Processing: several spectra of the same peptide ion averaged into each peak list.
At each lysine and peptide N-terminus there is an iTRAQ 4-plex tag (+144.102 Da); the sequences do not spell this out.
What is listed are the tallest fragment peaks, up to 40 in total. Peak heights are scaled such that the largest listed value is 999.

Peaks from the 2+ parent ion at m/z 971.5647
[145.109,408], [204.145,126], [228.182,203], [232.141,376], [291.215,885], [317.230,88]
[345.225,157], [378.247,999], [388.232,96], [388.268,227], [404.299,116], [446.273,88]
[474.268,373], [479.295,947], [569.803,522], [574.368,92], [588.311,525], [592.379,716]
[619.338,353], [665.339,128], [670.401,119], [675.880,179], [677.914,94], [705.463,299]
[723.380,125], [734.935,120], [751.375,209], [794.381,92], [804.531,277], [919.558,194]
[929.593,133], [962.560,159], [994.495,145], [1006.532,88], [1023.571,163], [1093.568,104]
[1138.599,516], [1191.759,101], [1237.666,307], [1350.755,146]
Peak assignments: 291.215 y1; 378.247 y2; 479.295 y3; 592.379 y4; 705.463 y5; 804.531 y6; 919.558 y7; 1191.759 y8; 677.914 y9²⁺; 734.935 y10²⁺; 232.141 b1; 345.225 b2; 474.268 b3; 588.311 b4; 751.375 b5; 1023.571 b6; 1138.599 b7; 569.803 b7²⁺; 1237.666 b8; 619.338 b8²⁺; 1350.755 b9; 675.880 b9²⁺; 574.368 y4-H2O; 204.145 a1; 317.230 a2; 446.273 a3; 723.380 a5; 962.560 parent-H2O²⁺; 388.232 internal-KD; 665.339 internal-NYKD; 145.109 cleaved tag
Assignment: SIENYKDVILTSK
Conf.: 0.99
Not ruled out: n/a
Modified residues: only the fixed ones
Share of listed intensity explained: 89%
From protein: Phosphoglycerate kinase (PGK, P27362)
Protein positions: 319-331
Species: Plasmodium falciparum

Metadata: In terms of species, the sample is from Plasmodium falciparum. Fragmentation method: HCD.